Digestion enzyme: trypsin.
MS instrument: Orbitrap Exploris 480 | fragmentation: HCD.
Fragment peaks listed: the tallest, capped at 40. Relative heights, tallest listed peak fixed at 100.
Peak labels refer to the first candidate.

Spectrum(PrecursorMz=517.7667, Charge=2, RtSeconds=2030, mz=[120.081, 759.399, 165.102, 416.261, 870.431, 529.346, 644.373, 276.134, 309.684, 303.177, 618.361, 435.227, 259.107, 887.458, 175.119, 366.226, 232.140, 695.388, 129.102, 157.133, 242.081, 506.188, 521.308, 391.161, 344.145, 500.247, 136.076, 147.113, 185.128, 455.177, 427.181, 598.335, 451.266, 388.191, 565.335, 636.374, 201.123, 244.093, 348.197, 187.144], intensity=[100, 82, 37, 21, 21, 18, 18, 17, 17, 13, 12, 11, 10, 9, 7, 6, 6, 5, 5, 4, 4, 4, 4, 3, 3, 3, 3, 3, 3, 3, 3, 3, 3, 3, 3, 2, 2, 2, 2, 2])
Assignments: immonium F at 120.08 | int LA-CO at 157.13 | y1 at 175.12 | int LA at 185.13 | y2 at 232.14 | int QD at 244.09 | b2-NH3 at 259.11 | b2 at 276.13 | y3 at 303.18 | int DDI at 344.15 | b3 at 391.16 | y4 at 416.26 | y8-H2O²⁺ at 435.23 | b4 at 506.19 | y5 at 529.35 | y6 at 644.37 | y7 at 759.40 | y8-NH3 at 870.43 | y8 at 887.46
Candidates, best first:
1. FQDDILAGR | almost certain
Chemical formula: C45H71N13O15
Calculated mass: 1033.5193 Da
Error: -0.4 ppm
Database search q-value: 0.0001
Neutral mass: 1033.519 Da
Stretches of unproven order: none